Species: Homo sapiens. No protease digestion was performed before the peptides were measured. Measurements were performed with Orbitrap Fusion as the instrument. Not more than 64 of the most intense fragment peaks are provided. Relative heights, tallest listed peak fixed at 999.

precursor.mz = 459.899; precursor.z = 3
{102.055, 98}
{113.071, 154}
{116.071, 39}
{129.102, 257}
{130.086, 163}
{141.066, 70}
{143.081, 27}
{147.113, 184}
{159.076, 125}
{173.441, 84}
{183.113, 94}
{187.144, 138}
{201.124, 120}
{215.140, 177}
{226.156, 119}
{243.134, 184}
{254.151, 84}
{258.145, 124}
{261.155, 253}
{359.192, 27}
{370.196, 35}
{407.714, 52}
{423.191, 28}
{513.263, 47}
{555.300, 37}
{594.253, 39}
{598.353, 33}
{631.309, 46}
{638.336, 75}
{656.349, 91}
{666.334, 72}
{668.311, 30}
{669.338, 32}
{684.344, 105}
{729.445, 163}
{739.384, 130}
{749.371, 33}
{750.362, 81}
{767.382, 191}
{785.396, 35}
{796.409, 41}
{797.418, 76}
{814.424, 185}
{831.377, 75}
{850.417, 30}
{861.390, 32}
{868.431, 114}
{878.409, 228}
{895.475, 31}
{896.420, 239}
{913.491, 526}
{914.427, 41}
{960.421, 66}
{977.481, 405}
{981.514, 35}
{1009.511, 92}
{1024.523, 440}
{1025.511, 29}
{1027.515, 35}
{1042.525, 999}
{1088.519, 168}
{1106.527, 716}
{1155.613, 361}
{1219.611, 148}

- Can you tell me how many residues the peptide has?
  Number of residues: 12.

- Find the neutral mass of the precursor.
  1376.675 Da = 3 × (m/z − 1.00728).

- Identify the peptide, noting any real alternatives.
  GTIEVQRGNM[Oxidation]EK, 0.99

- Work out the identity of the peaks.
  imm. E (102.055), y(1)-H2O (129.102), y(1)-NH3 (130.086), b(2)-H2O (141.066), y(1) (147.113), b(2) (159.076), b(3)-H2O (254.151), y(2)-H2O (258.145), y(3)-CH4SO (359.192), y(3) (423.191), y(5) (594.253), y(6) (750.362), y(7)-NH3 (861.390), y(7) (878.409), y(8)-CH4SO (913.491), y(8) (977.481), y(9)-CH4SO (1042.525), y(9)-H2O (1088.519), y(9) (1106.527), y(10)-CH4SO (1155.613), y(10) (1219.611)

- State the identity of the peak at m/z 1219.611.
  At m/z 1219.611: y(10), corresponding to the last 10 residues (IEVQRGNMEK), charge 1+.

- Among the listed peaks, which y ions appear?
  y1, y3, y5, y6, y7, y8, y9 and y10.

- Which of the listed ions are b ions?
  b2.

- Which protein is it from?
  Mitochondrial import receptor subunit TOM70 (TOMM70, O94826), residues 552 to 563.